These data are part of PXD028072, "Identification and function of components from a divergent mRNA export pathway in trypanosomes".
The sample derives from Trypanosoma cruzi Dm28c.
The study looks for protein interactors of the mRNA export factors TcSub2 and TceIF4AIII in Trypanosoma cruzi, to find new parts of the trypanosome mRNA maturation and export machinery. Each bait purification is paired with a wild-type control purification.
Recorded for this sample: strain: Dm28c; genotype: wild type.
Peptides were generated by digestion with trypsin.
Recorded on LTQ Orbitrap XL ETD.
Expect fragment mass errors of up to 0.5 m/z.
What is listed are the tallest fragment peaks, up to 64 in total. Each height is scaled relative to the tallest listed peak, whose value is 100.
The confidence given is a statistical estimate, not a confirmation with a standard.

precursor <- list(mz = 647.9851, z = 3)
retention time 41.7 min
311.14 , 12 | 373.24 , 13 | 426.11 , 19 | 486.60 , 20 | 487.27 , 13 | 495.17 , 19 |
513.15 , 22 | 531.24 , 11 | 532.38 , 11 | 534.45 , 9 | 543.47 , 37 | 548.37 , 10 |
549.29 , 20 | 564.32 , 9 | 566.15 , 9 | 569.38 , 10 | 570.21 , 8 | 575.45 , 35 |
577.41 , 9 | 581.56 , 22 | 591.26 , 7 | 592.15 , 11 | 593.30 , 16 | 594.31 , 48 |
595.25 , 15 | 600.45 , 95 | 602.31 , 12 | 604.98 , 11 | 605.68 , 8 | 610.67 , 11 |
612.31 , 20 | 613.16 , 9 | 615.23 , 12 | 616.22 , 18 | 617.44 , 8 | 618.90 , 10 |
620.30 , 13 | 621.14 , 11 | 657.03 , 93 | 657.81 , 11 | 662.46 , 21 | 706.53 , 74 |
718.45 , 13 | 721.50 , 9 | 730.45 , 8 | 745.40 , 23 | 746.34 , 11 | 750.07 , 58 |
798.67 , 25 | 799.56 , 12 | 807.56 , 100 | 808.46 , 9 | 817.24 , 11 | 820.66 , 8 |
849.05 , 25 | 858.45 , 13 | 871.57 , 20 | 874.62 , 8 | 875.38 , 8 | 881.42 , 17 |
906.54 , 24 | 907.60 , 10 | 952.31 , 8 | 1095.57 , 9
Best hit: EAQDSVLNLNHQGYPTR, probability 0.99
Molecular formula: C82H128N26O29
Theoretical neutral mass: 1940.9341 Da
Bonds covered: 12 of 16
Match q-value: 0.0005
Observed mass: 1940.933 Da
Order not fixed by the main ion series: E1-A2, G13-Y14, P15-R17
Assignments: 311.14 [b(3)-18]; 373.24 [y(3)]; 426.11 [b(4)-18]; 486.60 [y(8)(2+)]; 513.15 [b(5)-18]; 531.24 [b(5)]; 543.47 [y(9)(2+)]; 581.56 [y(15)(3+)]; 591.26 [y(10)-18(2+)]; 593.30 [y(5)]; 600.45 [y(10)(2+)]; 602.31 [b(11)-18(2+) or a(6)]; 612.31 [b(6)-18]; 613.16 [b(6)-18 isotope]; 657.03 [y(11)(2+)]; 706.53 [y(12)(2+)]; 721.50 [y(6)]; 750.07 [y(13)(2+)]; 807.56 [y(14)(2+)]; 858.45 [y(7)]; 871.57 [y(15)(2+)]; 952.31 [b(9)-18]